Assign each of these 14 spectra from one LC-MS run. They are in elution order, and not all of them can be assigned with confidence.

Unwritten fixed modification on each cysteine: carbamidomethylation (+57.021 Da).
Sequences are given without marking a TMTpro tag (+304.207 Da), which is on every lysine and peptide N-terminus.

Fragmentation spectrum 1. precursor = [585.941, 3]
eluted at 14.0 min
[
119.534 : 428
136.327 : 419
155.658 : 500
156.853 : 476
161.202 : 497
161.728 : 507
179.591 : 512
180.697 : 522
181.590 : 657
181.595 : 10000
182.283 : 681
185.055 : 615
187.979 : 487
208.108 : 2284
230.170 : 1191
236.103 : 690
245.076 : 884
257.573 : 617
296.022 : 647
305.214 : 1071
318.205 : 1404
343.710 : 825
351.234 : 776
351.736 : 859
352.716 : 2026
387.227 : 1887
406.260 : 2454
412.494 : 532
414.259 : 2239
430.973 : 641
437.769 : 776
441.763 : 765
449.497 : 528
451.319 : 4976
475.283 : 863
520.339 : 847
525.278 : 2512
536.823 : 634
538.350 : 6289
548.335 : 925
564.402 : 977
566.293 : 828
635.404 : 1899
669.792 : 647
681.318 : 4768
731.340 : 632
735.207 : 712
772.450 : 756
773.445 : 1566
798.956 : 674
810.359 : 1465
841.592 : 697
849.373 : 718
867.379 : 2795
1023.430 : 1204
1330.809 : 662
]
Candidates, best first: {"TCDEGSS(+79.97)PSK": "very likely"}
Calculated monoisotopic mass: 1754.8043 Da; From protein: NK-tumor recognition protein (Nktr, P30415); Residues: 1054-1063
Marked peaks:
| m/z | ion |
|---|---|
| 451.32 | y1 |
| 538.35 | y2 |
| 635.40 | y3 |
| 318.21 | y3++ |
| 406.26 | b1 |
| 566.29 | b2 |
| 681.32 | b3 |
| 810.36 | b4 |
| 867.38 | b5 |
| 520.34 | y2-H2O |
| 352.72 | y4-H3PO4++ |
| 849.37 | b5-H2O |
| 1023.43 | b7-H3PO4 |
| 245.08 | internal-DE |
| 305.21 | cleaved tag |

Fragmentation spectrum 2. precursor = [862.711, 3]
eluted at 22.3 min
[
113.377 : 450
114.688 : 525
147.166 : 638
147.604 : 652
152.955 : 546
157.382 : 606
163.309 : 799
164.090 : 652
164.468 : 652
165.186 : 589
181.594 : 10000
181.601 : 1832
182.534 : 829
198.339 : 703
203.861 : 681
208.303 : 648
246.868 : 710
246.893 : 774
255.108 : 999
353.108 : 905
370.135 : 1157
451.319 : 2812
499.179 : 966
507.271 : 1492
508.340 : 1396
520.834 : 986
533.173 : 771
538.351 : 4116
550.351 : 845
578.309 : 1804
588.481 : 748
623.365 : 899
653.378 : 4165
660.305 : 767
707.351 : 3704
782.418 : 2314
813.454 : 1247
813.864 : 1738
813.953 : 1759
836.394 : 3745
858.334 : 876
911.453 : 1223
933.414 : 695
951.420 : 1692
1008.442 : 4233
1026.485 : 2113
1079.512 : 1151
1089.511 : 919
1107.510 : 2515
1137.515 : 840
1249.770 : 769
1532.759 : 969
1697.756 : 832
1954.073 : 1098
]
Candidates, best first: {"SDAEEDGVTGS(+79.97)QDEEDSK": "toss-up", "SDAEEDGVT(+79.97)GSQDEEDSK": "toss-up"}
From protein: Calnexin (Canx, P35564); Residues: 553-570
Marked peaks (first sequence):
| m/z | ion |
|---|---|
| 451.32 | y1 |
| 538.35 | y2 |
| 653.38 | y3 |
| 782.42 | y4 |
| 911.45 | y5 |
| 1026.49 | y6 |
| 507.27 | b2 |
| 578.31 | b3 |
| 707.35 | b4 |
| 836.39 | b5 |
| 951.42 | b6 |
| 1008.44 | b7 |
| 1107.51 | b8 |
| 1137.52 | y7-NH3 |
| 933.41 | b6-H2O |
| 1079.51 | a8 |

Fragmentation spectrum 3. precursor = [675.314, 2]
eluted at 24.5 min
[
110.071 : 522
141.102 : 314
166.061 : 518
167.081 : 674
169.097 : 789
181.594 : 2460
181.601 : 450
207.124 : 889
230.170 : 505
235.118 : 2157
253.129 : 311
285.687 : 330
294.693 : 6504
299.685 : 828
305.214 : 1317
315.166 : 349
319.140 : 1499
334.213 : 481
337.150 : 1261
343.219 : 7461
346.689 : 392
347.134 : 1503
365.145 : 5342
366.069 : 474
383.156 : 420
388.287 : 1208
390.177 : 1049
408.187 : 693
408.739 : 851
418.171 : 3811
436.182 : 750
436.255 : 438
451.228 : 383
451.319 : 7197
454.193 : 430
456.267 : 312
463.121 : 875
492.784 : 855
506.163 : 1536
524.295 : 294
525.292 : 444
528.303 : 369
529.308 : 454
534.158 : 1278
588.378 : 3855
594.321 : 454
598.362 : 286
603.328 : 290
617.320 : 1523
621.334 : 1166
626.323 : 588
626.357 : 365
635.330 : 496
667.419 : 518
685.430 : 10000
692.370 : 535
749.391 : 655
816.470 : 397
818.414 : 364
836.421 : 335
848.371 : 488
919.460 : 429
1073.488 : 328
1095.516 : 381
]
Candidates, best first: {"MGQAGSTIS(+79.97)N": "likely"}
Marked peaks:
| m/z | ion |
|---|---|
| 436.26 | b1 |
| 621.33 | b3 |
| 692.37 | b4 |
| 749.39 | b5 |
| 836.42 | b6 |
| 315.17 | y3-H3PO4 |
| 603.33 | b3-H2O |
| 818.41 | b6-H2O |
| 919.46 | b7-H2O |
| 626.32 | prec-H3PO4++ |
| 305.21 | cleaved tag |

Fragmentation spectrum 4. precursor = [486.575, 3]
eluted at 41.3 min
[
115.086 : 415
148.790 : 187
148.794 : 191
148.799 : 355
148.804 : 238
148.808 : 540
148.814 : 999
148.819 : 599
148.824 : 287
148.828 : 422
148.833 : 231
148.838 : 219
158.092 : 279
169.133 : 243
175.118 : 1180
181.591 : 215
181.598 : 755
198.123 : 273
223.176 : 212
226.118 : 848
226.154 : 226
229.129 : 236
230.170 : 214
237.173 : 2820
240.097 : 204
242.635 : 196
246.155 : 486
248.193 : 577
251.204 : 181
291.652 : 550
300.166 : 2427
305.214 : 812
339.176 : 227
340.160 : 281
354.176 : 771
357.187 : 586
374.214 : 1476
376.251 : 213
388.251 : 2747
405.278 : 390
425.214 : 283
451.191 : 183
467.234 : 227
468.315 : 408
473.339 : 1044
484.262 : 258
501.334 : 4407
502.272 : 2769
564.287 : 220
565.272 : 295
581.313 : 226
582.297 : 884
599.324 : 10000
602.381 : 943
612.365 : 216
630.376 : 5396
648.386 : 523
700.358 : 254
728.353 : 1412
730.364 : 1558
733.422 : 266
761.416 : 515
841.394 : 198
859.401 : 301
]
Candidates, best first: {"T(+79.97)IEMPQQAR": "near certain"}
Calculated monoisotopic mass: 1456.7070 Da; From protein: Phospholamban (Pln, P61014); Residues: 17-25; Cleavage: one end was not made by the enzyme
Marked peaks:
| m/z | ion |
|---|---|
| 175.12 | y1 |
| 246.16 | y2 |
| 374.21 | y3 |
| 502.27 | y4 |
| 300.17 | y5++ |
| 730.36 | y6 |
| 728.35 | b3 |
| 859.40 | b4 |
| 158.09 | y1-NH3 |
| 229.13 | y2-NH3 |
| 357.19 | y3-NH3 |
| 484.26 | y4-H2O |
| 582.30 | y5-NH3 |
| 291.65 | y5-NH3++ |
| 501.33 | b2-H3PO4 |
| 630.38 | b3-H3PO4 |
| 761.42 | b4-H3PO4 |
| 700.36 | a3 |
| 198.12 | internal-PQ-CO |
| 226.12 | internal-PQ |
| 354.18 | internal-PQQ |
| 425.21 | internal-PQQA |
| 305.21 | cleaved tag |

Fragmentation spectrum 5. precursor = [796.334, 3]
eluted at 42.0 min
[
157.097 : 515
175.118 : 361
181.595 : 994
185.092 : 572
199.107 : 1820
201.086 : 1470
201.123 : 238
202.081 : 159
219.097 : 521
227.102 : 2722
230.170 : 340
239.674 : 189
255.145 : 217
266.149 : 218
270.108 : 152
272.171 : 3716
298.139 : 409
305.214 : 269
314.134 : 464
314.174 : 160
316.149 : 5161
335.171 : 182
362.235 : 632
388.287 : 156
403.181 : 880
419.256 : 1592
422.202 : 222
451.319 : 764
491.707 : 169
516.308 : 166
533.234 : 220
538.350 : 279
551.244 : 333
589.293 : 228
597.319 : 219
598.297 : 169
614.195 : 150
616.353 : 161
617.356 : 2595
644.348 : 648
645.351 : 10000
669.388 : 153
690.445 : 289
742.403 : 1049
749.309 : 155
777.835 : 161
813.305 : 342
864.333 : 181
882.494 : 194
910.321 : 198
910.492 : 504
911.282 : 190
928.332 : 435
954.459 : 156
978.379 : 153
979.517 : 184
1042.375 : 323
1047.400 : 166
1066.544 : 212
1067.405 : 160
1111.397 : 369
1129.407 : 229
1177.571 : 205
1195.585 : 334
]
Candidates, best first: {"GGPEPPAS(+79.97)SEM(+15.99)DDNSLSPEA": "toss-up", "GGPEPPASS(+79.97)EM(+15.99)DDNSLSPEA": "toss-up", "GGPEPPASSEM(+15.99)DDNS(+79.97)LSPEA": "long shot"}
From protein: Fibrillin-1 (Fbn1, Q61554); Residues: 2697-2716
Marked peaks (first sequence):
| m/z | ion |
|---|---|
| 219.10 | y2 |
| 316.15 | y3 |
| 403.18 | y4 |
| 362.24 | b1 |
| 419.26 | b2 |
| 516.31 | b3 |
| 645.35 | b4 |
| 742.40 | b5 |
| 910.49 | b7 |
| 201.09 | y2-H2O |
| 298.14 | y3-H2O |
| 979.52 | b8-H3PO4 |
| 1066.54 | b9-H3PO4 |
| 1195.59 | b10-H3PO4 |
| 617.36 | a4 |
| 882.49 | a7 |
| 157.10 | internal-SP-CO |
| 185.09 | internal-SP |
| 199.11 | internal-PE-CO |
| 201.12 | internal-SL |
| 202.08 | internal-NS |
| 227.10 | internal-PE |
| 266.15 | internal-PPA |
| 314.13 | internal-SPE |
| 305.21 | cleaved tag |

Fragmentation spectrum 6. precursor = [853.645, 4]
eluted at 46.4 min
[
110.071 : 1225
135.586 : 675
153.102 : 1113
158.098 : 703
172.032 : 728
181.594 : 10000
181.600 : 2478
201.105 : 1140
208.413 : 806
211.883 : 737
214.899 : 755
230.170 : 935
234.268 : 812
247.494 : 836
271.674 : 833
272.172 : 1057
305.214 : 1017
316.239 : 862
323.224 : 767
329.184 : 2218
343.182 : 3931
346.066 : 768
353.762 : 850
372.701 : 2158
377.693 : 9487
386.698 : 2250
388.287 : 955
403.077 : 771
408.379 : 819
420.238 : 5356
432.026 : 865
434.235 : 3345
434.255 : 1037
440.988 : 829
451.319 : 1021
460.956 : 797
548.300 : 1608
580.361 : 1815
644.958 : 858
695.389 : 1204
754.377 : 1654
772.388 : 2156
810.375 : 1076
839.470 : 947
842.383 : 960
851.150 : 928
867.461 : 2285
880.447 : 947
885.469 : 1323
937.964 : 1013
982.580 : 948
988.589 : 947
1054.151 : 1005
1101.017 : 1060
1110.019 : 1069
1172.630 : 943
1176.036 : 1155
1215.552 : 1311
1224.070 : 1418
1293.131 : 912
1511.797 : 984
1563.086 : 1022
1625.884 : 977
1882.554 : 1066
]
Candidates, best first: {"EGGHSLPMS(+79.97)Q(+0.98)EDDEEEEKDEK": "toss-up", "EGGHSLPMS(+79.97)QEDDEEEEKDEK isolated at M+1": "long shot"}
From protein: Histidine-rich calcium-binding protein (Hrc, Q9WVE4); Residues: 561-581
Marked peaks (first sequence):
| m/z | ion |
|---|---|
| 451.32 | y1 |
| 580.36 | y2 |
| 695.39 | y3 |
| 434.26 | b1 |
| 548.30 | b3 |
| 343.18 | b4++ |
| 772.39 | b5 |
| 386.70 | b5++ |
| 885.47 | b6 |
| 1101.02 | y13-H3PO4++ |
| 754.38 | b5-H2O |
| 377.69 | b5-H2O++ |
| 867.46 | b6-H2O |
| 434.24 | b6-H2O++ |
| 110.07 | immonium H |
| 305.21 | cleaved tag |

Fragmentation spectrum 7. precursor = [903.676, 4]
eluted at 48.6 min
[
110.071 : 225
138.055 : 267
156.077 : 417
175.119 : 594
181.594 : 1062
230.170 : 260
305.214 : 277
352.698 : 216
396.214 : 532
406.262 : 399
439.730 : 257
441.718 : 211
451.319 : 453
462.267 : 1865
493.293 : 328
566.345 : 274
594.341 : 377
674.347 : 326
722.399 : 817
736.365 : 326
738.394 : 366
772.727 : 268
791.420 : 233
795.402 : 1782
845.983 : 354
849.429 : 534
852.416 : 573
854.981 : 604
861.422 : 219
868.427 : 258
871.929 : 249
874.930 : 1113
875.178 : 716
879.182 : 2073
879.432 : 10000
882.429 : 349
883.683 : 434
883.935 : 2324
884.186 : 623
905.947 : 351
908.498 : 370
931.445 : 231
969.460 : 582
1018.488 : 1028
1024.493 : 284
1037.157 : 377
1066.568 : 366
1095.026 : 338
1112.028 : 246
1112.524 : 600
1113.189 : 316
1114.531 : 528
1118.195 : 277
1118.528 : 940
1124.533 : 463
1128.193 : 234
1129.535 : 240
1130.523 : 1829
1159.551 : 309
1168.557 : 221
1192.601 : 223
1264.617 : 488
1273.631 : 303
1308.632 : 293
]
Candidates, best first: {"TSTQCSPLEST(+79.97)GTRPPRPGSPQACPN(+0.98)SSLR": "very likely"}
Calculated monoisotopic mass: 3610.6830 Da; From protein: Proline rich basic protein 1 (Prob1, A0A087WR45); Residues: 779-808
Marked peaks:
| m/z | ion |
|---|---|
| 175.12 | y1 |
| 462.27 | y4 |
| 674.35 | y6 |
| 1130.52 | y10 |
| 861.42 | y16++ |
| 406.26 | b1 |
| 493.29 | b2 |
| 594.34 | b3 |
| 722.40 | b4 |
| 882.43 | b5 |
| 969.46 | b6 |
| 1308.63 | b9 |
| 852.42 | y16-H2O++ |
| 1112.03 | b17-H2O++ |
| 1192.60 | b20-H3PO4++ |
| 566.35 | a3 |
| 879.18 | prec-H3PO4++++ |
| 305.21 | cleaved tag |
| 1112.52 | b17-H2O++ isotope |

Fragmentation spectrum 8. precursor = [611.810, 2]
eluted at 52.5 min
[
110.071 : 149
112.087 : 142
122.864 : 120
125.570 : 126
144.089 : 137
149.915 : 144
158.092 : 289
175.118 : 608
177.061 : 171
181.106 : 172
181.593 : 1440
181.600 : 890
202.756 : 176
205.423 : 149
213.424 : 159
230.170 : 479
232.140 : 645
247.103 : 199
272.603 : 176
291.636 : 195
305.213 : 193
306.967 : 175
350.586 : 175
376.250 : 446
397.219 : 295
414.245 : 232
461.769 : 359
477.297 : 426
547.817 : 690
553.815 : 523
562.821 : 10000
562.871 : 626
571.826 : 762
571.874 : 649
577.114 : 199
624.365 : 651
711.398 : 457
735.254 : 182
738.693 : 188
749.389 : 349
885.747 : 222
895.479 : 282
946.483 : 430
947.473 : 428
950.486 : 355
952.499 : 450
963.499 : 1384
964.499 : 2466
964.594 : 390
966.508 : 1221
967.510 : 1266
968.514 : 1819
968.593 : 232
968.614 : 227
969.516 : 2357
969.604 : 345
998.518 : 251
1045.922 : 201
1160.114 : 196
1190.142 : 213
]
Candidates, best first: {"ATFSLS(+79.97)GR": "likely"}
Marked peaks:
| m/z | ion |
|---|---|
| 175.12 | y1 |
| 232.14 | y2 |
| 376.25 | b1 |
| 477.30 | b2 |
| 624.37 | b3 |
| 711.40 | b4 |
| 158.09 | y1-NH3 |
| 414.25 | y4-H3PO4 |
| 749.39 | y7-H3PO4 |
| 562.82 | prec-H3PO4++ |
| 112.09 | immonium R-NH3 |
| 305.21 | cleaved tag |

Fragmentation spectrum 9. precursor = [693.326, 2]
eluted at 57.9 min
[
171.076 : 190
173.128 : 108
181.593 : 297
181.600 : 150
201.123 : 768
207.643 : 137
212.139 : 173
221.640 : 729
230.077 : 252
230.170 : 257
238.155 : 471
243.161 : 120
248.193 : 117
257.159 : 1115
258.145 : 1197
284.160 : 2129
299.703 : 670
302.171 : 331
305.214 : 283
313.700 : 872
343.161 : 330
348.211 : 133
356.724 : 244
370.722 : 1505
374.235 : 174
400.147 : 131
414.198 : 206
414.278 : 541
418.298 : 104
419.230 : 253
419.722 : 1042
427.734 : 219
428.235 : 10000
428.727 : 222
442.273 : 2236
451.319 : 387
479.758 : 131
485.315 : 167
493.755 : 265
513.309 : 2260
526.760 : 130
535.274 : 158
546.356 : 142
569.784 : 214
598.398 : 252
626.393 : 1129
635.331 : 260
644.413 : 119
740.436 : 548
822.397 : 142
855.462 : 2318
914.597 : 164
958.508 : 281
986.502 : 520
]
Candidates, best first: {"HALNDMT(+79.97)SI": "likely", "HALNDMTS(+79.97)I": "long shot"}
Marked peaks (first sequence):
| m/z | ion |
|---|---|
| 400.15 | y3 |
| 442.27 | b1 |
| 513.31 | b2 |
| 626.39 | b3 |
| 740.44 | b4 |
| 370.72 | b4++ |
| 855.46 | b5 |
| 428.24 | b5++ |
| 986.50 | b6 |
| 493.76 | b6++ |
| 201.12 | y2-H2O |
| 302.17 | y3-H3PO4 |
| 419.23 | b5-H2O++ |
| 419.72 | b5-NH3++ |
| 535.27 | b7-H3PO4++ |
| 414.28 | a1 |
| 485.32 | a2 |
| 598.40 | a3 |
| 958.51 | a6 |
| 230.08 | internal-ND |
| 343.16 | internal-LND |
| 414.20 | internal-ALND |
| 305.21 | cleaved tag |

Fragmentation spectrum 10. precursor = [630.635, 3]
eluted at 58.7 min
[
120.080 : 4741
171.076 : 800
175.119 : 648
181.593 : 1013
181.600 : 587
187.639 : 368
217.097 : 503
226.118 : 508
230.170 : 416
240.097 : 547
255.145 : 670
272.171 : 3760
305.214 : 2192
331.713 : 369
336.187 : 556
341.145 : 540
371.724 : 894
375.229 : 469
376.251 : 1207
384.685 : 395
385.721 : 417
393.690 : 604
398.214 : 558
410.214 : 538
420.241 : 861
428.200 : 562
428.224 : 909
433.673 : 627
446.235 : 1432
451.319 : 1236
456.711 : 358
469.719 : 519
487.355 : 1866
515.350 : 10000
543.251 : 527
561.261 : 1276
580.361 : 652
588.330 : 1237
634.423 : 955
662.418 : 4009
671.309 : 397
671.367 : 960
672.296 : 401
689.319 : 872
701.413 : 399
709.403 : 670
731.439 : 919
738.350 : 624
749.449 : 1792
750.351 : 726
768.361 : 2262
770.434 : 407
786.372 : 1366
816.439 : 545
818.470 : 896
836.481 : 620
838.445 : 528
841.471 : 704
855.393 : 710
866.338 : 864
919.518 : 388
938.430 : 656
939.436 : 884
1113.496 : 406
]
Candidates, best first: {"PLFSSTS(+79.97)PQDSSPR": "very likely"}
Calculated monoisotopic mass: 1888.8893 Da
Marked peaks:
| m/z | ion |
|---|---|
| 175.12 | y1 |
| 272.17 | y2 |
| 446.24 | y4 |
| 561.26 | y5 |
| 689.32 | y6 |
| 786.37 | y7 |
| 393.69 | y7++ |
| 515.35 | b2 |
| 662.42 | b3 |
| 749.45 | b4 |
| 836.48 | b5 |
| 255.15 | y2-NH3 |
| 428.22 | y4-H2O |
| 543.25 | y5-H2O |
| 671.31 | y6-H2O |
| 672.30 | y6-NH3 |
| 768.36 | y7-H2O |
| 384.69 | y7-H2O++ |
| 855.39 | y8-H3PO4 |
| 428.20 | y8-H3PO4++ |
| 731.44 | b4-H2O |
| 818.47 | b5-H2O |
| 919.52 | b6-H2O |
| 487.36 | a2 |
| 634.42 | a3 |
| 226.12 | internal-PQ |
| 341.15 | internal-PQD |
| 120.08 | immonium F |
| 305.21 | cleaved tag |

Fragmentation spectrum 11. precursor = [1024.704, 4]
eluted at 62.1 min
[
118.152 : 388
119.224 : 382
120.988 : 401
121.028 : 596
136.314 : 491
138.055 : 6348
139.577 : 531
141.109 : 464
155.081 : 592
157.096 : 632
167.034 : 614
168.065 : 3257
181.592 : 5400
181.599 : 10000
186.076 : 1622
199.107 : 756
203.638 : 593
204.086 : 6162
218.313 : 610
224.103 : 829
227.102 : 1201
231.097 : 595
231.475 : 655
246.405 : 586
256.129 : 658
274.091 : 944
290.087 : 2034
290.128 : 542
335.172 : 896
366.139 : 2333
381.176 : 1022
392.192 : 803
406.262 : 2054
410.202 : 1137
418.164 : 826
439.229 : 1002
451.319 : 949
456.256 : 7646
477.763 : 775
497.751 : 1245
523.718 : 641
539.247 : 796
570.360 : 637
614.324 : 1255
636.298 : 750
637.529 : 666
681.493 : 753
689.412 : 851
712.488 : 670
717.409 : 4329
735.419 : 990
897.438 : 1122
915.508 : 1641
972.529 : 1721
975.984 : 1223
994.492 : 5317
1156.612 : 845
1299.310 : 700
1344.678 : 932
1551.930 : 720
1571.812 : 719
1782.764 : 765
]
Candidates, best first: {"TLSEPT(+79.97)GPSES(+79.97)PGPSAPTGPVSDTEEEPGPEGTPPSR isolated at M+1": "long shot", "TLS(+79.97)EPTGPSES(+79.97)PGPSAPTGPVSDTEEEPGPEGTPPSR isolated at M+1": "long shot", "TLSEPTGPS(+79.97)ES(+79.97)PGPSAPTGPVSDTEEEPGPEGTPPSR isolated at M+1": "long shot", "TLSEPTGPSES(+79.97)PGPS(+79.97)APTGPVSDTEEEPGPEGTPPSR isolated at M+1": "long shot"}
Marked peaks (first sequence):
| m/z | ion |
|---|---|
| 456.26 | y4 |
| 614.32 | y6 |
| 897.44 | y9 |
| 994.49 | y10 |
| 497.75 | y10++ |
| 406.26 | b1 |
| 735.42 | b4 |
| 439.23 | y4-NH3 |
| 717.41 | b4-H2O |
| 915.51 | b6-H3PO4 |
| 972.53 | b7-H3PO4 |
| 1156.61 | b9-H3PO4 |
| 256.13 | internal-PSA |
| 381.18 | internal-EPGP |
| 410.20 | internal-PGPSA |
| 539.25 | internal-PGPEGT |

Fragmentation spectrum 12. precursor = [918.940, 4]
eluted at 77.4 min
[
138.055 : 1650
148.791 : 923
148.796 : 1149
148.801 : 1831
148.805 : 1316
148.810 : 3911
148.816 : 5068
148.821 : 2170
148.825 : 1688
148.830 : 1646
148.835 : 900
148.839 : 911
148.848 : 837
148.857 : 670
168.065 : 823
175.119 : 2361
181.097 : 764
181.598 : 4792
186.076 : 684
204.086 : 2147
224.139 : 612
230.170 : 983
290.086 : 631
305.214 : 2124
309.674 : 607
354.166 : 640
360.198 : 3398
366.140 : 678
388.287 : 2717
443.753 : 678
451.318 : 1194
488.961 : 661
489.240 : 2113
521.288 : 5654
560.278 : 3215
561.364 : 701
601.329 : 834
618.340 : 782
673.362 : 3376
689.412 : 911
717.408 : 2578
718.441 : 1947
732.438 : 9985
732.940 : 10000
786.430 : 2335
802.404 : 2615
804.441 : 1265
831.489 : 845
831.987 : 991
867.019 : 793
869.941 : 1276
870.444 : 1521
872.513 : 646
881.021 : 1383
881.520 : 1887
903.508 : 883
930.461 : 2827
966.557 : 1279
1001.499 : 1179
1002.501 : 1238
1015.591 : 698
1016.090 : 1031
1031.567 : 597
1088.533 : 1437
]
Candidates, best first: {"SEPVSVQKPTVTS(+79.97)VCS(+79.97)ESAQELAEGQR isolated at M+1": "toss-up", "SEPVSVQKPTVT(+79.97)SVCS(+79.97)ESAQELAEGQR isolated at M+1": "long shot", "SEPVSVQKPTVT(+79.97)S(+79.97)VCSESAQELAEGQR isolated at M+1": "long shot"}
Marked peaks (first sequence):
| m/z | ion |
|---|---|
| 175.12 | y1 |
| 360.20 | y3 |
| 489.24 | y4 |
| 560.28 | y5 |
| 673.36 | y6 |
| 802.40 | y7 |
| 930.46 | y8 |
| 1001.50 | y9 |
| 1088.53 | y10 |
| 521.29 | b2 |
| 618.34 | b3 |
| 717.41 | b4 |
| 804.44 | b5 |
| 903.51 | b6 |
| 1031.57 | b7 |
| 732.44 | b8++ |
| 831.49 | b10++ |
| 881.02 | b11++ |
| 786.43 | b5-H2O |
| 872.51 | b11-NH3++ |
| 1015.59 | b14-H3PO4++ |
| 689.41 | a4 |
| 561.36 | internal-QK |
| 305.21 | cleaved tag |
| 732.94 | b8++ isotope |
| 831.99 | b10++ isotope |
| 881.52 | b11++ isotope |
| 1002.50 | y9 isotope |
| 1016.09 | b14-H3PO4++ isotope |

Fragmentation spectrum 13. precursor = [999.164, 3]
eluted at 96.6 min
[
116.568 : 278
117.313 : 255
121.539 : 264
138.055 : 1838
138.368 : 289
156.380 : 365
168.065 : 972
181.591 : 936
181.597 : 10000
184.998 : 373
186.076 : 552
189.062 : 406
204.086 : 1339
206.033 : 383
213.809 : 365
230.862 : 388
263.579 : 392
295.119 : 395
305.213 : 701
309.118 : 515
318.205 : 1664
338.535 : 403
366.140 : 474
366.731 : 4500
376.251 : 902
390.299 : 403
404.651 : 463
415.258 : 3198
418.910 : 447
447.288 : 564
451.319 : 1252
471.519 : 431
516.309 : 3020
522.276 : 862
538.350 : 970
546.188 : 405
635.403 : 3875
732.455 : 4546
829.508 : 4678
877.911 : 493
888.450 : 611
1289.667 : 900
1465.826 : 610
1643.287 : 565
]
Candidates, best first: {"AAS(+79.97)PPSYTLDLGES(+79.97)QLAPPPSK isolated at M+1": "likely"}
Marked peaks:
| m/z | ion |
|---|---|
| 451.32 | y1 |
| 538.35 | y2 |
| 635.40 | y3 |
| 318.21 | y3++ |
| 732.46 | y4 |
| 366.73 | y4++ |
| 829.51 | y5 |
| 415.26 | y5++ |
| 376.25 | b1 |
| 447.29 | b2 |
| 516.31 | b3-H3PO4 |
| 1289.67 | b10-H3PO4 |
| 305.21 | cleaved tag |

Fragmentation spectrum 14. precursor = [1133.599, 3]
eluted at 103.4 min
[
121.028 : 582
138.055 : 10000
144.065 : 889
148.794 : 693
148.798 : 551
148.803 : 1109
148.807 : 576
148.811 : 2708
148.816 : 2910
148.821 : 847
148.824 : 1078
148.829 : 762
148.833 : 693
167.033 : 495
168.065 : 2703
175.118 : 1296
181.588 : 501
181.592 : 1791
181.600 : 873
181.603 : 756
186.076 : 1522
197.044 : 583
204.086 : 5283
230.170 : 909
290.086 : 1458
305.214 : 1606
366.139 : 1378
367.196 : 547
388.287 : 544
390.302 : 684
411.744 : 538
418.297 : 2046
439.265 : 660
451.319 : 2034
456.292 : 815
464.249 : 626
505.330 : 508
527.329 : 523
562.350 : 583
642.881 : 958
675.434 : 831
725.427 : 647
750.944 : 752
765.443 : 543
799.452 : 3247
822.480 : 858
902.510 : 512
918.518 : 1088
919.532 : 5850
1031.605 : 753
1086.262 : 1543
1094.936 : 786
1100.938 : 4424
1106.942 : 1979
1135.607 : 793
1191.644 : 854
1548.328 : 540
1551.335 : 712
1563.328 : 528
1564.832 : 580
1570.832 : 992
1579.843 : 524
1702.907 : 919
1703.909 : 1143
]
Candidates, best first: {"LSGINEIPRPFS(+79.97)PPVTSNTSPPPTAPLAR isolated at M+1": "near certain"}
Calculated monoisotopic mass: 3396.7767 Da; From protein: F-BAR domain only protein 2 (Fcho2, Q3UQN2); Residues: 476-504
Marked peaks:
| m/z | ion |
|---|---|
| 175.12 | y1 |
| 456.29 | y4 |
| 527.33 | y5 |
| 725.43 | y7 |
| 822.48 | y8 |
| 411.74 | y8++ |
| 919.53 | y9 |
| 1702.91 | y17 |
| 418.30 | b1 |
| 505.33 | b2 |
| 562.35 | b3 |
| 675.43 | b4 |
| 918.52 | b6 |
| 1031.61 | b7 |
| 642.88 | b9++ |
| 439.27 | y4-NH3 |
| 902.51 | y9-NH3 |
| 1191.64 | y23-H3PO4++ |
| 799.45 | b12-H3PO4++ |
| 390.30 | a1 |
| 367.20 | internal-PPTA |
| 464.25 | internal-PPPTA |
| 305.21 | cleaved tag |
| 1703.91 | y17 isotope |

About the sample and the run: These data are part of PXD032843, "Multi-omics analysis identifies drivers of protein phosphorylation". Species of origin: Mus musculus. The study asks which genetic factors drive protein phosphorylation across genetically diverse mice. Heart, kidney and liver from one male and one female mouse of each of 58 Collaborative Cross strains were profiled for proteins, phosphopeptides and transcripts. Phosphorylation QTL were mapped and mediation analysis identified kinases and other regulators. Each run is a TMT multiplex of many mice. Recorded for this sample: strain: Collaborative Cross strains (mixed in multiplex); material: heart; treatment: fasted 6 hours; extract: Fe-NTA phosphopeptide enrichment; multiplexed samples: male and female mice of 58 Collaborative Cross strains plus pooled reference. The protein sample was treated with trypsin for digestion. The technique used to fragment the peptides was HCD.